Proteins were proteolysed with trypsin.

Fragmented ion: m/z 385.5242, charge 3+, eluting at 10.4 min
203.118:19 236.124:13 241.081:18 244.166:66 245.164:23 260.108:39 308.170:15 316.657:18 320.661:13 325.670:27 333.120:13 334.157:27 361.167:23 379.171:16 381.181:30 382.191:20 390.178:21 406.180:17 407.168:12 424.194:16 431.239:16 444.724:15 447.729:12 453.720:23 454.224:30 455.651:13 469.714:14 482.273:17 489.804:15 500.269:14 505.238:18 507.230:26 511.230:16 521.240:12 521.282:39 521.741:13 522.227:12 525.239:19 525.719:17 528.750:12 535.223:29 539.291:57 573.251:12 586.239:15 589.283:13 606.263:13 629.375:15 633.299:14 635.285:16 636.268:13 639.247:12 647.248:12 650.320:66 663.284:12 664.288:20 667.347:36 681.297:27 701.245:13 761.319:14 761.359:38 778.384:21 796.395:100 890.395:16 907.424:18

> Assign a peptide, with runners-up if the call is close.
VMQEQGTHPK 99%

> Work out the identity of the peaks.
- y(7), 796.395
- y(2), 244.166
- y(6)-NH3, 650.320
- y(5), 539.291
- y(5)-H2O, 521.282
- y(6), 667.347
- y(8)-NH3 2+, 454.224
- y(6)-NH3 2+, 325.670
- y(8)-H2O 2+, 453.720
- y(7)-H2O, 778.384
- a(2), 203.118
- y(8)-NH3, 907.424
- y(4), 482.273
- int(QGTH), 424.194

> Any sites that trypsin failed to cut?
Zero missed sites.

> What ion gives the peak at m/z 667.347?
Assignment for m/z 667.347: y(6), i.e. the last 6 residues (QGTHPK), charge 1+.

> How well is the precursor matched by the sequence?
A theoretical m/z of 385.5256 puts the error at -3.7 ppm.